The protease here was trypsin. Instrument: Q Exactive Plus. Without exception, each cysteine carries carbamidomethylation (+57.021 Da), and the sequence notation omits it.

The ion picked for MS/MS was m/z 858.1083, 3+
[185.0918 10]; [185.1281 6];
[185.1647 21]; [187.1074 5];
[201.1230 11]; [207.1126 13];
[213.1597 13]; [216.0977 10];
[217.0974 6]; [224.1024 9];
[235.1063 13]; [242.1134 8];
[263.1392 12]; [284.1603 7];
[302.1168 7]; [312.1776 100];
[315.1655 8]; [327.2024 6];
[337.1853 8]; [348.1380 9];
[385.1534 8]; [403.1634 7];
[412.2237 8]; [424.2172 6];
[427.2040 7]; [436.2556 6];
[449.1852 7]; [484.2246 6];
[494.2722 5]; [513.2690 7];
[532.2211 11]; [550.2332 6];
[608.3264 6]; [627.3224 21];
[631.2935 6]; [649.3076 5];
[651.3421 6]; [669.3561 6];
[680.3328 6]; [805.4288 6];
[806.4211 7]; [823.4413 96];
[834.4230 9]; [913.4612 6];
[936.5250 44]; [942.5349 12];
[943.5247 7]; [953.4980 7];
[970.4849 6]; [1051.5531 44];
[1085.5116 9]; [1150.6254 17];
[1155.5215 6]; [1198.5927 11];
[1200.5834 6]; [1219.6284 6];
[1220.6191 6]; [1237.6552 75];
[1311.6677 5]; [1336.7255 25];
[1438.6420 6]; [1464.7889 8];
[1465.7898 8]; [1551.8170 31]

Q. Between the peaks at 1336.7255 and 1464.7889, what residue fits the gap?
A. The gap comes to 128.0634. The residue that fits is glutamine (Q), residue mass 128.0586.

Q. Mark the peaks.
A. 312.1776 y2+ | 427.2040 y3+ | 627.3224 y5+ | 823.4413 y7+ | 412.2237 y7++ | 936.5250 y8+ | 1051.5531 y9+ | 1150.6254 y10+ | 1237.6552 y11+ | 1336.7255 y12+ | 1464.7889 y13+ | 1551.8170 y14+ | 953.4980 y18++ | 235.1063 b2+ | 805.4288 y7-H2O+ | 806.4211 y7-NH3+ | 1219.6284 y11-H2O+ | 1220.6191 y11-NH3+ | 217.0974 b2-H2O+ | 348.1380 b3-H2O+ | 449.1852 b4-H2O+ | 550.2332 b5-H2O+ | 649.3076 b6-H2O+ | 207.1126 a2+ | 185.0918 int. PS | 187.1074 int. VS | 201.1230 int. TV | 216.0977 int. SQ | 224.1024 int. GPS-H2O | 242.1134 int. GPS | 284.1603 int. PVS | 315.1655 int. SQV | 513.2690 int. PSISQ | 1465.7898 y13+ iso1

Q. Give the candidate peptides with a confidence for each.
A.
* FSMTTVGPSISQVSVDLPVSLDHR [99%]

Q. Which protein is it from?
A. Uncharacterized protein (IQCN, A0AC11ESG5), residues 2248 to 2271.